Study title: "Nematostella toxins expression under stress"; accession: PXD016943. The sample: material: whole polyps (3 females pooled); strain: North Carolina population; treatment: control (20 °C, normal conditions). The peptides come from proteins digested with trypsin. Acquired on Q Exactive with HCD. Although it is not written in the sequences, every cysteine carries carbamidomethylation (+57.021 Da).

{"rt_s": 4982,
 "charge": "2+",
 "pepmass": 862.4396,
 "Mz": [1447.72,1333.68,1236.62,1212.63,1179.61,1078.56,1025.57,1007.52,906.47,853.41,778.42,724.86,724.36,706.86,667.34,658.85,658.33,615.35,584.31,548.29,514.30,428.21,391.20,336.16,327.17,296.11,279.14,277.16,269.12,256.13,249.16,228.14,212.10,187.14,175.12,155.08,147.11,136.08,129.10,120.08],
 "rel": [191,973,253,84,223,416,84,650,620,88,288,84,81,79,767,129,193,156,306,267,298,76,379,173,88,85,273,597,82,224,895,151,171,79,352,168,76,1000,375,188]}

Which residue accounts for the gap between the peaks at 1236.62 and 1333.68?
The two peaks differ by 97.06; this matches proline (P), residue mass 97.05.

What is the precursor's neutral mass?
Applying (m/z − 1.00728) × 2 yields 1722.865 Da.

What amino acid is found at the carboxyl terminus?
R (arginine).

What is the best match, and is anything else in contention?
YINPGTATGAYTPLER
Assignment confidence: near certain, 99%
Alternative assignments: none

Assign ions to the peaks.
{"imm. Y": 136.08, "y13": 1333.68, "a2": 249.16, "y13++": 667.34, "y9": 1007.52, "y8": 906.47, "b2": 277.16, "y10": 1078.56, "b3": 391.20, "y1": 175.12, "y4": 514.30, "y6": 778.42, "y12": 1236.62, "internal-PGT": 256.13, "y11": 1179.61, "y13-H2O++": 658.33, "y14": 1447.72, "internal-AYT": 336.16, "internal-NP": 212.10, "internal-PG": 155.08, "y5": 615.35, "internal-IN": 228.14, "internal-PGTA": 327.17, "y14++ 13C": 724.86, "internal-NPG": 269.12, "y14++": 724.36, "internal-PGTAT": 428.21}

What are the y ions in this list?
y1, y4, y5, y6, y8, y9, y10, y11, y12, y13 and y14.